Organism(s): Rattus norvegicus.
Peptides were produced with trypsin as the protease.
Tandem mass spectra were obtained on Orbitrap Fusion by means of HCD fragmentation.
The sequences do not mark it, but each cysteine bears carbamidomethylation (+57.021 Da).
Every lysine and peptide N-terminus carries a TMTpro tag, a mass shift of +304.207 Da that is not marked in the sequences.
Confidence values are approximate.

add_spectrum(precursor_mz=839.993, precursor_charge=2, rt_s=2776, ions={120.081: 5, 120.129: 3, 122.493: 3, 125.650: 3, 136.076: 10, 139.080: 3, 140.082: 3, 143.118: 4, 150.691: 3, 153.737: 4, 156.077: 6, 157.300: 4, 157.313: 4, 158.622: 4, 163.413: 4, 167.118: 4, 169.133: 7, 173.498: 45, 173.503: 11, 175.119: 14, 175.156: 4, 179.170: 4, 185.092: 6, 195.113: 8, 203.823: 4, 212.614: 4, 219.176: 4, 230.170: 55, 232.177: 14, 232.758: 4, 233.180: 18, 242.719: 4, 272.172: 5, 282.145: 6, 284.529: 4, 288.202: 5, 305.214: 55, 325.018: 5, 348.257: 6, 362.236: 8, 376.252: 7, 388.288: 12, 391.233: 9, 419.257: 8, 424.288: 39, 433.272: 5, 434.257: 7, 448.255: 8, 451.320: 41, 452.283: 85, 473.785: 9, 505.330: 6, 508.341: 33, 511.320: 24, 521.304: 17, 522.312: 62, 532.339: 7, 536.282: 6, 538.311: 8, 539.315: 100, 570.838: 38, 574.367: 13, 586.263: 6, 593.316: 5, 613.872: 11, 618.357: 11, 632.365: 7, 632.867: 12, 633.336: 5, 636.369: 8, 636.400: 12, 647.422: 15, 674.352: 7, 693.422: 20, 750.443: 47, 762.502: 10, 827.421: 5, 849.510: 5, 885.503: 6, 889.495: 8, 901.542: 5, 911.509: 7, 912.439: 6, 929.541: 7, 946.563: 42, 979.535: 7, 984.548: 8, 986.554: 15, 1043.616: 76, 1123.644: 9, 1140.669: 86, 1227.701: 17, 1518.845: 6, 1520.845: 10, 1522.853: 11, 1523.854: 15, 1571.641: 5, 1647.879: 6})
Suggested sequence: FSPPPVGGQGK (prob. 0.99)
Modified residues: only the fixed ones | Bond coverage: 10 of 10 | Protein's organism: Rattus norvegicus | Measured neutral mass: 1677.971 Da
Peak annotations: y1 = 451.320; y2 = 508.341; y3 = 636.400; y4 = 693.422; y5 = 750.443; y6 = 849.510; y7 = 946.563; y7^2+ = 473.785; y8 = 1043.616; y8^2+ = 522.312; y9 = 1140.669; y9^2+ = 570.838; y10 = 1227.701; b1 = 452.283; b2 = 539.315; b3 = 636.369; b6 = 929.541; b7 = 986.554; y9-NH3 = 1123.644; b2-H2O = 521.304; b3-H2O = 618.357; a1 = 424.288; a2 = 511.320; a6 = 901.542; internal PP-CO = 167.118; internal SP = 185.092; internal PP = 195.113; internal SPP = 282.145; internal PPPV = 391.233; internal PPPVG = 448.255; internal PPVGGQ = 536.282; imm(F) = 120.081; intact tag = 305.214